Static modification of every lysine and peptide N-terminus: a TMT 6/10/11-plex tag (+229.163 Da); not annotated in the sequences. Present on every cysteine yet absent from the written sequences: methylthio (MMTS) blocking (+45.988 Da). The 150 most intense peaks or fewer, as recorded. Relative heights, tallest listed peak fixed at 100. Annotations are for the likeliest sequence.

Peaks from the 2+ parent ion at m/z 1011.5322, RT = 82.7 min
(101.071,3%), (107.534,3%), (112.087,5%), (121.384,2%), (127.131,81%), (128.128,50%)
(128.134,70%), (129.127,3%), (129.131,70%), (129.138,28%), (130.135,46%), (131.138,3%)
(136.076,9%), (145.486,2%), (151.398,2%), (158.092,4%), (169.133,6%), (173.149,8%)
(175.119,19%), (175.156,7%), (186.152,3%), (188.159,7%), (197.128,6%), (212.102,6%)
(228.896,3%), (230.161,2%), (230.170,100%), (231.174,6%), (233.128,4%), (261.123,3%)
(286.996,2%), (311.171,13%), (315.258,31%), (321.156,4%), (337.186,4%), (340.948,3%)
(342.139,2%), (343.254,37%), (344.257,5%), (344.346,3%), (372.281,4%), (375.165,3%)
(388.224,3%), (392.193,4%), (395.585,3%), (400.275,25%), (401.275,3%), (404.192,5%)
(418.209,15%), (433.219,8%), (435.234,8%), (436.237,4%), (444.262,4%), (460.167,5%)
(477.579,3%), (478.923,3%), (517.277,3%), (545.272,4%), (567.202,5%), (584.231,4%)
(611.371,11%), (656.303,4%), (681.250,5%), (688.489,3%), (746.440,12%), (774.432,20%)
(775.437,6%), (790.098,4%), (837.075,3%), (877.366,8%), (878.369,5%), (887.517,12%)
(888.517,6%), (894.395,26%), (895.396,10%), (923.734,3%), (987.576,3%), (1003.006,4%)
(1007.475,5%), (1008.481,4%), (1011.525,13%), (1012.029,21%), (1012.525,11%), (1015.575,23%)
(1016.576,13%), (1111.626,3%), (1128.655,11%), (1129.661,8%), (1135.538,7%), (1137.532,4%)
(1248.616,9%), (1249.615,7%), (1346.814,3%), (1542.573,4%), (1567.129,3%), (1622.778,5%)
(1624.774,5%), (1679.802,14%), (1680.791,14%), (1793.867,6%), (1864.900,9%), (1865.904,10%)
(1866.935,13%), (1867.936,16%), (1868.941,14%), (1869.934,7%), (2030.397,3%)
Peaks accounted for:
175.119 → y1+ +R
435.234 → y3+ +PY
584.231 → y4+ +C
894.395 → y7+ +PVN
1007.475 → y8+ +I
1135.538 → y9+ +Q
1248.616 → y10+ +L
1622.778 → y13+ +PNY
1679.802 → y14+ +G
343.254 → b1+ +L
400.275 → b2+ +G
611.371 → b4+ +PN
774.432 → b5+ +Y
887.517 → b6+ +L
1015.575 → b7+ +Q
1128.655 → b8+ +I
158.092 → y1-NH3+
321.156 → y2-NH3+
418.209 → y3-NH3+
567.202 → y4-NH3+
681.250 → y5-NH3+
877.366 → y7-NH3+
1111.626 → b8-NH3+
315.258 → a1+
372.281 → a2+
746.440 → a5+
987.576 → a7+
1003.006 → parent-NH3++
1011.525 → parent++
169.133 → int(PV-CO)
197.128 → int(PV)
212.102 → int(PN)
233.128 → int(PY-CO)
261.123 → int(PY)
311.171 → int(PVN)
375.165 → int(PNY)
460.167 → int(PVNC)
101.071 → imm(Q)
112.087 → imm(R-NH3)
136.076 → imm(Y)
230.170 → cleaved tag
127.131 → reporter ion
128.128 → reporter ion
128.134 → reporter ion
129.127 → reporter ion
129.131 → reporter ion
129.138 → reporter ion
130.135 → reporter ion
131.138 → reporter ion
231.174 → cleaved tag 13C
344.257 → b1+ 13C
401.275 → b2+ 13C
436.237 → y3+ 13C
775.437 → b5+ 13C
878.369 → y7-NH3+ 13C
888.517 → b6+ 13C
895.396 → y7+ 13C
1008.481 → y8+ 13C
1012.029 → parent++ 13C
1012.525 → parent++ 13C2
1016.576 → b7+ 13C
1129.661 → b8+ 13C
1249.615 → y10+ 13C
1680.791 → y14+ 13C
Candidate: LGPNYLQIPVNCPYR [near certain, 99%]
Monoisotopic mass: 2021.0430 Da
Explained intensity: 82%
Bonds covered: 10 of 14
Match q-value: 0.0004
Measured neutral mass: 2021.050 Da

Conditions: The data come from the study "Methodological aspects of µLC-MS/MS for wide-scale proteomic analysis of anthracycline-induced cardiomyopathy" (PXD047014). Sample origin: Oryctolagus cuniculus. The study tests whether microflow LC-MS/MS can replace nanoflow LC-MS/MS for deep TMT-based proteomics, applied to rabbit left ventricular myocardium from severe daunorubicin-induced cardiomyopathy. Three daunorubicin-treated and three saline control rabbits were TMT-labelled, pooled, and analysed after 1D or 2D (high-pH fractionation) separation. The sample: strain: New Zealand White; material: left ventricular myocardium; tmt channels: daunorubicin-treated and saline control, 3 animals each. The protease used was trypsin. How were the spectra acquired? On Q Exactive, using HCD.